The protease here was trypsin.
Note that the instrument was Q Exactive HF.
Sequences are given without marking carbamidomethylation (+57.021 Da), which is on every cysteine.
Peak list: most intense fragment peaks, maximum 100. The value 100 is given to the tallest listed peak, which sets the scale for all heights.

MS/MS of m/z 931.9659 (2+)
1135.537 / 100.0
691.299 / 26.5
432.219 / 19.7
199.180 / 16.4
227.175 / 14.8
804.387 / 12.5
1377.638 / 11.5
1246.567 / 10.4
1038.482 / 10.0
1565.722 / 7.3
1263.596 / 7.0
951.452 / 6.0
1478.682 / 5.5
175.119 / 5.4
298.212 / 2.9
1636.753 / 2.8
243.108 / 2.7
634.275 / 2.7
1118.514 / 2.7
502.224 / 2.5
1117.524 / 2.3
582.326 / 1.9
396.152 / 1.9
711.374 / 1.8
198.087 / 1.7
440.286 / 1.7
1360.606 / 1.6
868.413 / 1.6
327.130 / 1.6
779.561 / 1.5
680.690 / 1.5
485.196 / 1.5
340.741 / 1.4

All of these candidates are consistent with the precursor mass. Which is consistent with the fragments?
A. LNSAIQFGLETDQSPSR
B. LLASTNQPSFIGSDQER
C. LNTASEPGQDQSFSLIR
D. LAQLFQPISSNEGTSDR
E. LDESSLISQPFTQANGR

B
Matched fragment ions of the b and y series: 1 for A, 15 for B, 1 for C, 1 for D and 1 for E.

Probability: 0.99
Interpreted peaks: [(175.119, "y_1"), (199.180, "a_2"), (227.175, "b_2"), (243.108, "internal NQ"), (298.212, "b_3"), (432.219, "y_3"), (582.326, "b_6-18"), (634.275, "y_5"), (691.299, "y_6"), (804.387, "y_7"), (951.452, "y_8"), (1038.482, "y_9"), (1117.524, "y_10-18"), (1118.514, "y_10-17"), (1135.537, "y_10"), (1246.567, "y_11-17"), (1263.596, "y_11"), (1360.606, "y_12-17"), (1377.638, "y_12"), (1478.682, "y_13"), (1565.722, "y_14"), (1636.753, "y_15")]